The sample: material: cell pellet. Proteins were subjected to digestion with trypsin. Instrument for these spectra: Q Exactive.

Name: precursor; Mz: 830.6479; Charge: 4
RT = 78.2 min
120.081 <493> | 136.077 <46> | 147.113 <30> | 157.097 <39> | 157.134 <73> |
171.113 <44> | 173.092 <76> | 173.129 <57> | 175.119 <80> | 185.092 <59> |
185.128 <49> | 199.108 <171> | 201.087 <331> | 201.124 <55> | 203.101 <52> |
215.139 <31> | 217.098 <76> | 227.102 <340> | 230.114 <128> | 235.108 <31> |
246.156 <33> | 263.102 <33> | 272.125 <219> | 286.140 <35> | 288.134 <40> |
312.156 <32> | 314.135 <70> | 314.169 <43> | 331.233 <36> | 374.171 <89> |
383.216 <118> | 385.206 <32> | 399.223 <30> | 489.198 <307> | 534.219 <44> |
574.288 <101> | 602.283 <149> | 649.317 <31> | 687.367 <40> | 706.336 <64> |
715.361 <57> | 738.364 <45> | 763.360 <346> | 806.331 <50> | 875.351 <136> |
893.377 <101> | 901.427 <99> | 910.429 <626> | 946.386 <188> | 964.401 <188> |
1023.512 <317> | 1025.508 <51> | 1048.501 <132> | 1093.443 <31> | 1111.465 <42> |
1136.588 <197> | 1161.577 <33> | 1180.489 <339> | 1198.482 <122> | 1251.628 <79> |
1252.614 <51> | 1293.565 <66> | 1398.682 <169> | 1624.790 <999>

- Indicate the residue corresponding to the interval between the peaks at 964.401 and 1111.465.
  The difference is 147.064, which corresponds to phenylalanine (F), residue mass 147.068.

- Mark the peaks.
  - 120.081: immonium F
- 136.077: immonium Y
- 157.097: a2
- 157.134: int. IA-CO
- 173.092: int. AE-CO
- 173.129: int. SI-CO
- 175.119: y1
- 185.092: b2
- 185.128: int. IA
- 199.108: int. PE-CO
- 201.087: int. AE
- 201.124: int. SI
- 217.098: int. FS-H2O
- 227.102: int. PE
- 235.108: int. FS
- 246.156: y2
- 263.102: int. FD
- 272.125: int. AEA
- 286.140: a3
- 314.135: b3
- 314.169: int. IAE
- 374.171: int. PEF
- 383.216: y3
- 385.206: int. IAEA
- 489.198: int. PEFD
- 534.219: b5
- 602.283: int. PEFDL
- 649.317: y5
- 706.336: y6
- 763.360: y7
- 806.331: b8
- 875.351: b9-H2O
- 910.429: y8
- 946.386: b10-H2O
- 964.401: b10
- 1023.512: y9
- 1111.465: b11
- 1136.588: y10
- 1180.489: b12-H2O
- 1251.628: y11
- 1293.565: b13-H2O
- 1398.682: y12
- 1624.790: y14

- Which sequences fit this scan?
  SPEYGSQGSAFSIAEAIPEFDLIFGGHEHAR
Est. probability: 0.99

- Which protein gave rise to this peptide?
  5'-nucleotidase, C-terminal domain protein (Modular protein) (FUT82_02800, A0A0B7GW18, Treponema phagedenis), residues 256 to 286.

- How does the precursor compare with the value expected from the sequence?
  The expected m/z is 830.6468, making the error +1.3 ppm.

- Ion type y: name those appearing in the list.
  y1, y2, y3, y5, y6, y7, y8, y9, y10, y11, y12 and y14.

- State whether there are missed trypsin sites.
  The peptide contains none.